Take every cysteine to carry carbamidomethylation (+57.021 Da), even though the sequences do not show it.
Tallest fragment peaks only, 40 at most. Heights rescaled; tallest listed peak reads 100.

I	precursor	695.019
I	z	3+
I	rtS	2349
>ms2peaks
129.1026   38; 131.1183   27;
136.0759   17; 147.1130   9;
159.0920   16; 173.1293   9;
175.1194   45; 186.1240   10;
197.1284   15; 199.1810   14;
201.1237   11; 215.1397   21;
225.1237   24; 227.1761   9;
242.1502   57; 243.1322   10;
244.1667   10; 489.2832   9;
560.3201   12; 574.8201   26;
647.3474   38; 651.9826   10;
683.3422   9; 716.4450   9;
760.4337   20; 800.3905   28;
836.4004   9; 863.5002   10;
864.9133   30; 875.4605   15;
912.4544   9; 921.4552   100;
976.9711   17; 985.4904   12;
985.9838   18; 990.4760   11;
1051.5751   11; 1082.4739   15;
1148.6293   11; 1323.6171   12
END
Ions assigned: 175.1194 = y1 +R; 489.2832 = y4 +AKD; 560.3201 = y5 +A; 647.3474 = y6 +S; 760.4337 = y7 +I; 875.4605 = y8 +D; 800.3905 = y14^2; 864.9133 = y15^2 +E; 921.4552 = y16^2 +L; 985.4904 = y17^2 +Q; 242.1502 = b2 +LQ; 1323.6171 = b11; 912.4544 = y16-H2O^2; 976.9711 = y17-NH3^2; 225.1237 = b2-NH3; 173.1293 = int IS-CO; 201.1237 = int IS; 215.1397 = int LE-CO; 243.1322 = int LE; 985.9838 = y17^2 M+1
Rank 1: LQLEAQFLQDDISAAKDR plus a sodium ion in place of a proton (+21.982 Da), site not determined
Certainty: very likely
Alternatives: n/a
Protein's organism: Homo sapiens; Measured neutral mass: 2082.035 Da

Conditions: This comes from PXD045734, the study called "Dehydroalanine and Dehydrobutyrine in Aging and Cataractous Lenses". Species: Homo sapiens. The study quantifies dehydroalanine and dehydrobutyrine modifications on human lens proteins as a function of donor age and age-related nuclear cataract. Lenses from donors of different age groups, with or without cataract, were dissected into regions and fractionated by solubility before label-free proteomics. The sample: material: lens fiber cells; extract: urea-insoluble fraction. Proteolysis was carried out with trypsin. The instrument was Q Exactive, and the fragmentation method was HCD.